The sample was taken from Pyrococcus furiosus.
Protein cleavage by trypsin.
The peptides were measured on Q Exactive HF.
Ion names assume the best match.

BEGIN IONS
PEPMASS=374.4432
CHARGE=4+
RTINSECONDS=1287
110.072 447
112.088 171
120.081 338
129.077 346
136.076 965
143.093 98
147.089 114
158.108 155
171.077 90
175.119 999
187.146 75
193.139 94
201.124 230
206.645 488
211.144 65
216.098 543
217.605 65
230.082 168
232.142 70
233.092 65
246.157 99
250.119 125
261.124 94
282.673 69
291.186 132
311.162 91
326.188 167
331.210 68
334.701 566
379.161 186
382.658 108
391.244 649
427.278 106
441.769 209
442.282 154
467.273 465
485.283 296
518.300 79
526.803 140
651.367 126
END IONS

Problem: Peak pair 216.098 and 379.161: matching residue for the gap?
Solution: The match is tyrosine (Y): gap 163.063, residue mass 163.063.

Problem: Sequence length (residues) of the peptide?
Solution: Number of residues: 12.

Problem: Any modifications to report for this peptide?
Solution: Yes. Modification(s): oxidation on M4.

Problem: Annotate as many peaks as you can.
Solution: 175.119 -> y1, 291.186 -> y4 2+, 334.701 -> y5 2+, 391.244 -> y6 2+, 441.769 -> y7 2+, 485.283 -> y8 2+, 216.098 -> b2, 379.161 -> b3, 427.278 -> y3-NH3, 282.673 -> y4-NH3 2+, 651.367 -> y5-NH3, 326.188 -> y5-NH3 2+, 201.124 -> int. LS, 110.072 -> Imm-H, 112.088 -> Imm-R-NH3, 136.076 -> Imm-Y

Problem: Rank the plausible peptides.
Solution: TNYM[+15.9949]STLSHLRR
Assignment confidence: 99%
Next best: none found

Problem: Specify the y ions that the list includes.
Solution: y1, y4, y5, y6, y7 and y8.

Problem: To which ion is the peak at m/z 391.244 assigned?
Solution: Peak at m/z 391.244, assigned y6 2+: the last 6 residues (LSHLRR), charge 2+.

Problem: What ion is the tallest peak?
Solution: m/z 175.119 is due to y1, that is, the last residue (R), charge 1+.